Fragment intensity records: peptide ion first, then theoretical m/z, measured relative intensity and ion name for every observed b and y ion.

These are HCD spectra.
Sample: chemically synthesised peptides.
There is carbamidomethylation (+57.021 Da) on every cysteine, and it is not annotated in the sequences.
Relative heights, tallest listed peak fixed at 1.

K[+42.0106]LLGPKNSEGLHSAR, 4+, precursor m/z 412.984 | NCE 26
175.119 = 0.03 "y1" / 235.627 = 0.25 "y4++" / 246.156 = 0.03 "y2" /
284.197 = 0.17 "b2" / 292.169 = 0.02 "y5++" / 320.680 = 0.14 "y6++" /
333.188 = 0.27 "y3" / 366.860 = 0.01 "y10+++" / 385.201 = 0.02 "y7++" /
397.281 = 0.07 "b3" / 399.211 = 0.17 "y11+++" / 418.218 = 0.55 "y12+++" /
428.717 = 0.15 "y8++" / 439.582 = 0.03 "b12+++" / 454.302 = 0.08 "b4" /
455.913 = 1.00 "y13+++" / 470.247 = 0.22 "y4" / 485.739 = 0.24 "y9++" /
493.607 = 0.50 "y14+++" / 533.798 = 0.02 "b10++" / 549.786 = 0.07 "y10++" /
551.355 = 0.02 "b5" / 583.331 = 0.02 "y5" / 598.313 = 0.05 "y11++" /
626.823 = 0.14 "y12++" / 640.353 = 0.09 "y6" / 679.450 = 0.02 "b6" /
683.365 = 0.02 "y13++" / 769.395 = 0.03 "y7" / 856.427 = 0.02 "y8" /
970.470 = 0.02 "y9" / 1066.589 = 0.05 "b10"

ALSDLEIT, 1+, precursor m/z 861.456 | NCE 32
120.066 = 0.05 "y1" / 185.128 = 0.44 "b2" / 233.150 = 0.09 "y2" /
272.160 = 0.13 "b3" / 362.192 = 0.02 "y3" / 387.187 = 1.00 "b4" /
500.271 = 0.40 "b5" / 629.314 = 0.72 "b6" / 742.398 = 0.07 "b7"

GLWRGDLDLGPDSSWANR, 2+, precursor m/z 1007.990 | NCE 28
175.119 = 0.12 "y1" / 289.162 = 0.02 "y2" / 513.293 = 0.07 "b4" /
546.278 = 0.01 "y4" / 633.310 = 0.02 "y5" / 685.342 = 0.36 "b6" /
720.342 = 0.76 "y6" / 798.426 = 0.02 "b7" / 913.453 = 1.00 "b8" /
922.937 = 0.02 "y16++" / 932.422 = 0.06 "y8" / 979.479 = 0.05 "y17++" /
989.444 = 0.16 "y9" / 1026.537 = 0.08 "b9" / 1102.528 = 0.86 "y10" /
1217.555 = 0.04 "y11" / 1295.638 = 0.45 "b12" / 1330.639 = 0.19 "y12" /
1502.687 = 0.05 "y14"

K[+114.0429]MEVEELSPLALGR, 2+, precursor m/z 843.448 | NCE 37
175.119 = 0.22 "y1" / 232.140 = 0.17 "y2" / 345.224 = 0.16 "y3" /
374.186 = 0.21 "b2" / 416.262 = 0.19 "y4" / 503.228 = 0.38 "b3" /
529.346 = 0.04 "y5" / 602.297 = 0.09 "b4" / 626.398 = 0.59 "y6" /
713.430 = 0.58 "y7" / 731.339 = 0.03 "b5" / 826.515 = 0.53 "y8" /
860.382 = 0.04 "b6" / 955.557 = 0.56 "y9" / 1084.600 = 1.00 "y10" /
1183.668 = 0.74 "y11" / 1312.711 = 0.82 "y12" / 1443.751 = 0.34 "y13"

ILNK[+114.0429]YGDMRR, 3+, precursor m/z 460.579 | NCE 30
175.119 = 0.07 "y1" / 227.175 = 0.05 "b2" / 231.634 = 0.13 "y3++" /
399.190 = 0.08 "y6++" / 462.261 = 0.07 "y3" / 520.259 = 0.15 "y7++" /
525.258 = 0.01 "b8++" / 577.287 = 1.00 "y4" / 633.822 = 0.88 "y9++"

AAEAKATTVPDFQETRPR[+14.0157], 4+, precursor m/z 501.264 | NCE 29
143.081 = 0.09 "b2" / 189.135 = 0.02 "y1" / 272.124 = 0.03 "b3" /
272.172 = 0.06 "y4++" / 286.187 = 0.03 "y2" / 343.161 = 0.03 "b4" /
387.200 = 0.27 "y9+++" / 400.722 = 0.02 "y6++" / 471.256 = 0.03 "b5" /
474.257 = 0.31 "y7++" / 531.770 = 0.18 "y8++" / 542.293 = 0.04 "b6" /
543.336 = 0.01 "y4" / 553.965 = 0.03 "y14+++" / 580.296 = 1.00 "y9++" /
620.659 = 0.02 "y16+++" / 629.831 = 0.03 "y10++" / 643.341 = 0.03 "b7" /
644.338 = 0.02 "y17+++" / 680.354 = 0.03 "y11++" / 730.878 = 0.04 "y12++" /
744.389 = 0.14 "b8" / 766.397 = 0.05 "y13++" / 843.457 = 0.03 "b9"

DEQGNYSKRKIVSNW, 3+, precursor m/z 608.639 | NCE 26
205.097 = 0.36 "y1" / 245.077 = 0.59 "b2" / 319.140 = 0.06 "y2" /
373.135 = 0.11 "b3" / 406.172 = 0.03 "y3" / 430.157 = 0.02 "b4" /
505.241 = 0.01 "y4" / 559.327 = 0.03 "y9++" / 603.797 = 0.01 "b10++" /
640.859 = 0.05 "y10++" / 660.339 = 0.03 "b11++" / 697.881 = 0.08 "y11++" /
707.263 = 0.01 "b6" / 709.873 = 0.09 "b12++" / 726.391 = 1.00 "y12++" /
753.389 = 0.12 "b13++" / 790.421 = 0.94 "y13++" / 810.410 = 0.60 "b14++" /
854.942 = 0.01 "y14++"

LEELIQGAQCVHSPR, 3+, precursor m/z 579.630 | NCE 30
175.119 = 0.09 "y1" / 243.134 = 1.00 "b2" / 272.172 = 0.24 "y2" /
359.204 = 0.37 "y3" / 372.177 = 0.64 "b3" / 378.185 = 0.05 "y6++" /
442.214 = 0.05 "y7++" / 477.732 = 0.12 "y8++" / 485.261 = 0.32 "b4" /
496.263 = 0.38 "y4" / 506.243 = 0.58 "y9++" / 570.272 = 0.73 "y10++" /
595.331 = 0.14 "y5" / 598.345 = 0.05 "b5" / 626.814 = 0.80 "y11++" /
683.356 = 0.37 "y12++" / 747.878 = 0.70 "y13++" / 755.362 = 0.27 "y6" /
812.399 = 0.28 "y14++" / 883.420 = 0.22 "y7" / 954.457 = 0.10 "y8" /
1011.479 = 0.49 "y9" / 1139.537 = 0.22 "y10"

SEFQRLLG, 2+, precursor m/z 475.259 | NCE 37
189.123 = 0.07 "y2" / 217.082 = 0.37 "b2" / 324.659 = 0.05 "b5++" /
364.150 = 0.02 "b3" / 458.309 = 0.18 "y4" / 586.367 = 0.36 "y5" /
648.310 = 0.31 "b5" / 733.436 = 1.00 "y6" / 761.394 = 0.08 "b6" /
862.478 = 0.04 "y7"

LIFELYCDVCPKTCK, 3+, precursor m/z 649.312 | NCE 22
227.175 = 0.26 "b2" / 374.244 = 0.03 "b3" / 397.188 = 0.01 "y6++" /
446.723 = 0.02 "y7++" / 503.286 = 0.06 "b4" / 584.251 = 0.07 "y9++" /
616.370 = 0.03 "b5" / 633.339 = 0.03 "y5" / 665.783 = 0.25 "y10++" /
722.325 = 0.22 "y11++" / 786.846 = 0.18 "y12++" / 793.370 = 0.02 "y6" /
860.381 = 1.00 "y13++" / 916.923 = 0.04 "y14++" / 1167.495 = 0.01 "y9"

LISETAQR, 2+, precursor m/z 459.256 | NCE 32
175.119 = 0.05 "y1" / 227.175 = 0.09 "b2" / 303.178 = 0.01 "y2" /
374.215 = 0.03 "y3" / 475.262 = 0.12 "y4" / 604.305 = 0.06 "y5" /
691.337 = 1.00 "y6" / 804.421 = 0.08 "y7"

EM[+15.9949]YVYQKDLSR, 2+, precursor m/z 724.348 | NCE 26
175.119 = 0.09 "y1" / 262.151 = 0.08 "y2" / 277.085 = 0.32 "b2" /
375.235 = 0.31 "y3" / 440.149 = 0.30 "b3" / 455.243 = 0.10 "y7++" /
490.262 = 0.22 "y4" / 504.777 = 0.07 "y8++" / 539.217 = 0.15 "b4" /
586.309 = 0.32 "y9++" / 618.357 = 0.24 "y5" / 659.827 = 0.19 "y10++" /
702.280 = 0.05 "b5" / 746.416 = 0.38 "y6" / 830.339 = 0.02 "b6" /
909.479 = 1.00 "y7" / 1008.547 = 0.32 "y8" / 1073.461 = 0.11 "b8" /
1171.611 = 0.40 "y9" / 1273.577 = 0.01 "b10"

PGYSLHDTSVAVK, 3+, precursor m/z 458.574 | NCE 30
147.113 = 0.71 "y1" / 155.081 = 0.22 "b2" / 246.181 = 0.26 "y2" /
317.218 = 0.18 "y3" / 318.145 = 0.10 "b3" / 328.164 = 0.20 "b6++" /
385.677 = 0.26 "b7++" / 405.177 = 0.14 "b4" / 416.287 = 0.06 "y4" /
428.730 = 0.48 "y8++" / 436.201 = 0.15 "b8++" / 479.717 = 0.43 "b9++" /
485.272 = 0.14 "y9++" / 503.319 = 0.11 "y5" / 518.261 = 0.14 "b5" /
528.788 = 0.27 "y10++" / 529.251 = 0.13 "b10++" / 564.770 = 0.08 "b11++" /
604.366 = 0.29 "y6" / 610.320 = 0.25 "y11++" / 638.830 = 1.00 "y12++" /
655.320 = 0.05 "b6" / 719.393 = 0.60 "y7" / 770.347 = 0.04 "b7" /
856.452 = 0.29 "y8" / 871.394 = 0.03 "b8" / 958.427 = 0.19 "b9" /
969.536 = 0.03 "y9" / 1056.568 = 0.05 "y10" / 1057.495 = 0.11 "b10" /
1128.532 = 0.18 "b11"